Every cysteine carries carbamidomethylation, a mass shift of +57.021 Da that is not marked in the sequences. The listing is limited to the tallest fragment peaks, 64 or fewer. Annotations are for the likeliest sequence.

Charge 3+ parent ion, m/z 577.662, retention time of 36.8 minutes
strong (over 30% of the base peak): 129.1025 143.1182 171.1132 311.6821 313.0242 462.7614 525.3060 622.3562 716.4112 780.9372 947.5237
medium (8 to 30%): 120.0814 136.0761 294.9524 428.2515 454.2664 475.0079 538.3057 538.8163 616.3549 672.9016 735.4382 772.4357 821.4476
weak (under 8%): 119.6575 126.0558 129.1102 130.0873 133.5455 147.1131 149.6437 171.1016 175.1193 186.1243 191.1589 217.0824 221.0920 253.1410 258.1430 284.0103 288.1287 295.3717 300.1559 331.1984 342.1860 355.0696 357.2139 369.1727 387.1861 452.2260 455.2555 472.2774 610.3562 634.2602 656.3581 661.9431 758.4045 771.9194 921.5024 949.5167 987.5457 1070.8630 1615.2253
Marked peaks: 147.1131 -> y1 +K | 331.1984 -> y3 +PS | 428.2515 -> y4 +P | 525.3060 -> y5 +P | 622.3562 -> y6 +P | 311.6821 -> y6 2+ | 735.4382 -> y7 +L | 947.5237 -> y9 +PD | 538.3057 -> y10 2+ +K | 616.3549 -> y12 2+ +GV | 672.9016 -> y13 2+ +L | 716.4112 -> y14 2+ +S | 780.9372 -> y15 2+ +E | 171.1132 -> b2 +GI | 300.1559 -> b3 +E | 387.1861 -> b4 +S | 656.3581 -> b7 +LGV | 129.1025 -> y1-H2O | 130.0873 -> y1-NH3 | 771.9194 -> y15-H2O 2+ | 772.4357 -> y15-NH3 2+ | 369.1727 -> b4-H2O | 143.1182 -> a2 | 217.0824 -> internal ES | 258.1430 -> internal SLG | 357.2139 -> internal SLGV | 454.2664 -> internal KPDL
Best match: GIESLGVKPDLPPPPSK
Certainty: near certain
Theoretical neutral mass: 1729.9614 Da
Bond coverage: 12 of 16
Taxon: Homo sapiens

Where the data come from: Organism(s): Homo sapiens. Fragmentation by HCD.